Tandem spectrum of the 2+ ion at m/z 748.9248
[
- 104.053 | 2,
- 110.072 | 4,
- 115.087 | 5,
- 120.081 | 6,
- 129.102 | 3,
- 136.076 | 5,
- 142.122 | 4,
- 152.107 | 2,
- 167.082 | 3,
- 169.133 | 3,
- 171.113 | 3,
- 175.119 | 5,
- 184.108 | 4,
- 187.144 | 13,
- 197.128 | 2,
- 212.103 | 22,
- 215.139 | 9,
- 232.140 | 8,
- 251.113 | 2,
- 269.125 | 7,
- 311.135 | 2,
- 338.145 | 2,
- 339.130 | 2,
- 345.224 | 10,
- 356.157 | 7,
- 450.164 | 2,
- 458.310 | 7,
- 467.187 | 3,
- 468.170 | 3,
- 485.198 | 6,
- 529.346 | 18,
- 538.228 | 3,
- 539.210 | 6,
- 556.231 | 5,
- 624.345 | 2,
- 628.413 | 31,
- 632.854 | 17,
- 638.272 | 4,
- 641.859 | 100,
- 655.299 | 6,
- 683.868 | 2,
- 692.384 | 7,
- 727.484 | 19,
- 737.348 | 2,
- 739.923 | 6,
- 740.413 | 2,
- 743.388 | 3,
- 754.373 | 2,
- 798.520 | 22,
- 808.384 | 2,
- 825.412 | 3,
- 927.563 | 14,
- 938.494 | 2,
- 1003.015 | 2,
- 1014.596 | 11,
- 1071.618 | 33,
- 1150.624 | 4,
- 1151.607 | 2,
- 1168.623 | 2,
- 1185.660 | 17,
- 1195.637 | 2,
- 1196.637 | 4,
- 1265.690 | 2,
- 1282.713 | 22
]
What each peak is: 175.119 is y1 +R, 232.140 is y2 +G, 345.224 is y3 +L, 458.310 is y4 +I, 529.346 is y5 +A, 628.413 is y6 +V, 727.484 is y7 +V, 798.520 is y8 +A, 927.563 is y9 +E, 1014.596 is y10 +S, 1071.618 is y11 +G, 1185.660 is y12 +N, 1282.713 is y13 +P, 641.859 is y13(2+), 692.384 is y14(2+) +T, 215.139 is b2 +LT, 1168.623 is y12-17, 632.854 is y13-18(2+), 683.868 is y14-17(2+), 197.128 is b2-18, 187.144 is a2, 739.923 is precursor-18(2+), 740.413 is precursor-17(2+), 171.113 is internal AV, 184.108 is internal PN-28, 212.103 is internal PN, 269.125 is internal PNG, 356.157 is internal PNGS, 485.198 is internal PNGSE
Ranked matches:
* LTPNGSEAVVAILGR [99%]
Modified residues: none
Chemical formula: C65H113N19O21
Mass error: -0.5 ppm
Cleavages seen: 14 of 14
Species: Paracoccus denitrificans
Order not shown by the fragments: none

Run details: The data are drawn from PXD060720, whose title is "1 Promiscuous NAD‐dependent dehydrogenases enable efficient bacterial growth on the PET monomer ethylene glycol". The sample was obtained from Paracoccus denitrificans SD1. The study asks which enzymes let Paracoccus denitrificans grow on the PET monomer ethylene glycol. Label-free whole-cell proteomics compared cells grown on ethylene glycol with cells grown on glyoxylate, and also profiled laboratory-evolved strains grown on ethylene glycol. Sample details: material: cells. The digesting enzyme was trypsin. Mass spectrometer Orbitrap Exploris 480, fragmentation HCD.